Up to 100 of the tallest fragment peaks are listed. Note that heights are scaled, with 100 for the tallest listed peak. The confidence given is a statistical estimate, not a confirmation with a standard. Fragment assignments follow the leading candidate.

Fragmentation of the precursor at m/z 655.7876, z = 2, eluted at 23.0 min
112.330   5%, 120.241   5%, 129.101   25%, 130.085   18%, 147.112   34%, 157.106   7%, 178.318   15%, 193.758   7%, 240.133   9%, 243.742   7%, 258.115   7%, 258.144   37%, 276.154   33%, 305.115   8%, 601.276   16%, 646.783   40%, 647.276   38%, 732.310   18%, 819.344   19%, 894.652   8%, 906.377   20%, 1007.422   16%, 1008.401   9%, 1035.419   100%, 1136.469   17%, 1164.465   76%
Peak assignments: 147.112 y1+ +K; 276.154 y2+ +E; 601.276 b4+; 732.310 b5+ +M; 819.344 b6+ +S; 906.377 b7+ +S; 1035.419 b8+ +E; 1164.465 b9+ +E; 129.101 y1-H2O+; 130.085 y1-NH3+; 258.144 y2-H2O+; 1136.469 y9-H2O+; 1007.422 a8+; 646.783 parent-H2O++; 647.276 parent-NH3++
Call: RWEEMSSEEK
How sure: 0.99
Modified residues: none
Molecular formula: C54H83N15O21S
Precursor error: -0.2 ppm
Bonds covered: 6 of 9
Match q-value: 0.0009
Neutral mass: 1309.561 Da

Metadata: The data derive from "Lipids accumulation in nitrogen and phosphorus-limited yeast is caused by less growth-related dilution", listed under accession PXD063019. Organisms in this study: Yarrowia lipolytica and Rhodotorula toruloides. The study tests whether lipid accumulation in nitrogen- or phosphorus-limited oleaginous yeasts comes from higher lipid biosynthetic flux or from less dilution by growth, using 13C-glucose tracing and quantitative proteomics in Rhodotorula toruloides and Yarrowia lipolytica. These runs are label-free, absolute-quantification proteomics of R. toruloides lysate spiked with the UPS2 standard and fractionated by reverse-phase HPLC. Sample details: strain: IFO0880; material: cells; method: label-free data-dependent acquisition, Orbitrap Fusion Lumos. Digestion: trypsin. The data were collected using HCD fragmentation.